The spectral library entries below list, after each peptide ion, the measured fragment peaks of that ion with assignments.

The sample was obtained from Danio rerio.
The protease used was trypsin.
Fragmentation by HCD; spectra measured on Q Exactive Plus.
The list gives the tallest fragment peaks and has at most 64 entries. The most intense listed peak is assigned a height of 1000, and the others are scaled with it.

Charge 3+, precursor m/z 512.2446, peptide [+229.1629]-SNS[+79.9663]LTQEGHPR
'101.071': 175 <imm(Q)>
'102.055': 83 <imm(E)>
'110.071': 326 <imm(H)>
'112.087': 86 <imm(R-NH3)>
'136.061': 47
'158.092': 51 <y(1)-NH3>
'167.092': 55
'175.118': 307 <y(1)>
'214.097': 53
'230.113': 79 <int TQ>
'230.170': 143 <cleaved tag>
'233.629': 56 <y(4)²⁺>
'250.636': 66
'255.144': 116 <y(2)-NH3>
'272.171': 606 <y(2)>
'279.183': 58
'284.667': 132
'284.691': 102
'293.180': 1000
'307.177': 45
'317.202': 80 <b(1)>
'333.680': 53
'334.698': 91
'348.696': 132
'353.174': 105 <y(6)-H2O²⁺>
'353.664': 85 <y(6)-NH3²⁺>
'357.210': 48
'357.701': 179
'386.179': 101
'392.231': 100
'407.166': 65
'409.230': 74 <y(3)>
'412.702': 49 <y(7)²⁺>
'430.716': 49
'431.244': 214 <b(2)>
'458.587': 164
'462.740': 62
'463.305': 130
'463.737': 56
'466.250': 533 <y(4)>
'467.907': 68
'473.581': 91
'479.585': 77 <precursor-H3PO4³⁺>
'479.918': 96 <precursor-H3PO4³⁺ iso1>
'480.279': 105
'492.660': 69
'496.463': 70
'497.249': 173
'500.265': 483 <b(3)-H3PO4>
'503.248': 115
'551.794': 55
'577.282': 51 <y(5)-H2O>
'585.354': 195
'595.293': 452 <y(5)>
'613.349': 388 <b(4)-H3PO4>
'696.385': 161
'706.324': 177 <y(6)-NH3>
'714.396': 122 <b(5)-H3PO4>
'723.351': 336 <y(6)>
'763.346': 61
'794.361': 88 <b(5)-H2O>
'824.397': 166 <y(7)>
'842.452': 46 <b(6)-H3PO4>
'1028.514': 64 <b(8)-H3PO4>
Match probability: 0.99

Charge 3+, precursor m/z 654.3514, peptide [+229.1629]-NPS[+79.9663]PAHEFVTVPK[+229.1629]
'102.055': 73 <imm(E)>
'110.071': 540 <imm(H)>
'120.081': 163 <imm(F)>
'136.075': 62
'159.091': 120
'175.118': 105
'197.128': 129
'214.097': 184
'214.154': 129
'230.169': 503 <cleaved tag>
'248.180': 107
'252.076': 92
'257.170': 80
'341.215': 73
'344.212': 109 <b(1)>
'351.164': 67
'351.730': 87
'376.274': 484 <y(1)>
'394.223': 92
'398.257': 81
'408.220': 169 <b(6)-H3PO4²⁺>
'427.251': 70
'433.295': 291
'457.208': 143 <b(6)²⁺>
'458.743': 62
'472.741': 313 <b(7)-H3PO4²⁺>
'473.327': 1000 <y(2)>
'504.332': 169
'510.286': 175 <b(3)-H3PO4>
'513.330': 82
'517.301': 385
'518.261': 104
'521.729': 177 <b(7)²⁺>
'532.277': 68
'546.276': 135 <b(8)-H3PO4²⁺>
'551.812': 142
'572.394': 101 <y(3)>
'581.266': 76
'592.316': 63
'595.263': 116 <b(8)²⁺>
'600.986': 85
'601.314': 120
'605.362': 424
'606.293': 781
'606.991': 101
'608.834': 80
'618.374': 146
'622.646': 140
'627.312': 67
'628.979': 183
'637.327': 122
'643.258': 86
'649.631': 133
'673.442': 172 <y(4)>
'678.374': 122 <b(5)-H3PO4>
'681.422': 180
'686.315': 63 <b(10)-H2O²⁺>
'689.411': 103
'768.452': 68
'772.509': 81 <y(5)>
'776.350': 82 <b(5)>
'801.342': 64
'829.336': 120
'919.578': 69 <y(6)>
Match probability: 0.99

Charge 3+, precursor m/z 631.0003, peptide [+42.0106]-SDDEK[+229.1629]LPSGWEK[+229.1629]
'102.055': 99 <a(1)>
'110.071': 126
'120.080': 138
'157.096': 117
'159.091': 115 <imm(W)>
'167.081': 105
'185.091': 94
'217.081': 99 <a(2)>
'224.102': 103
'227.065': 159 <b(2)-H2O>
'230.169': 1000 <cleaved tag>
'231.060': 123
'248.180': 131
'284.123': 144
'313.242': 121
'330.269': 198
'359.183': 114
'360.102': 164 <b(3)>
'376.274': 804 <y(1)>
'385.168': 107
'414.699': 84 <b(5)-H2O²⁺>
'420.261': 80
'429.266': 263
'463.304': 86
'466.754': 140 <y(6)²⁺>
'477.321': 510
'487.306': 266 <y(2)-H2O>
'489.285': 151
'505.316': 354 <y(2)>
'539.338': 90
'539.806': 190
'553.803': 92
'580.326': 81
'582.821': 88
'586.298': 81
'588.295': 162
'589.865': 125
'590.405': 169
'593.682': 293
'595.324': 82
'597.944': 200
'599.019': 121
'599.353': 358
'602.331': 130 <int DEK[+229.1629]>
'604.328': 99
'673.371': 144
'691.393': 110 <y(3)>
'691.451': 225
'704.893': 171
'730.389': 490
'748.415': 227 <y(4)>
'760.415': 82
'761.433': 206
'787.366': 140
'788.504': 111
'818.403': 89 <a(5)>
'835.448': 231 <y(5)>
'846.399': 578 <b(5)>
'856.434': 82
'877.972': 346
'931.491': 158 <a(6)>
'932.499': 584 <y(6)>
'959.484': 213 <b(6)>
'1009.548': 173
Match probability: 0.99

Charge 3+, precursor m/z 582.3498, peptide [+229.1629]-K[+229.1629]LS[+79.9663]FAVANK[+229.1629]
'102.054': 117
'110.070': 492
'120.080': 266 <imm(F)>
'157.132': 60
'173.148': 69
'175.117': 61
'185.090': 59
'201.122': 106
'230.168': 454 <cleaved tag>
'248.178': 370
'277.155': 194
'280.217': 69
'294.214': 82 <b(1)²⁺>
'325.681': 161
'336.758': 93
'344.574': 171
'376.272': 378 <y(1)>
'385.267': 129 <b(3)-H3PO4²⁺>
'423.255': 63
'444.802': 111
'456.251': 117
'458.799': 82 <b(4)-H3PO4²⁺>
'473.323': 62
'480.320': 89
'490.313': 77 <y(2)>
'491.782': 72
'494.317': 93 <b(5)-H3PO4²⁺>
'504.328': 121
'523.338': 58
'532.837': 226
'534.339': 171
'534.588': 61
'538.844': 113
'541.842': 132
'543.683': 105
'543.852': 87 <b(6)-H3PO4²⁺>
'549.353': 243
'549.684': 1000 <precursor-H3PO4³⁺>
'550.353': 663
'553.304': 181
'555.354': 65
'555.688': 331
'556.357': 171
'558.189': 65
'560.813': 65
'561.350': 119 <y(3)>
'580.361': 186
'609.845': 65
'629.225': 82
'629.359': 69
'643.353': 73
'643.857': 77
'647.236': 106
'650.356': 435
'660.417': 105 <y(4)>
'660.742': 55
'692.342': 58
'692.841': 73
'695.385': 234
'731.452': 63 <y(5)>
'744.959': 80
'745.461': 186
'794.301': 93
'865.339': 75
Match probability: 0.99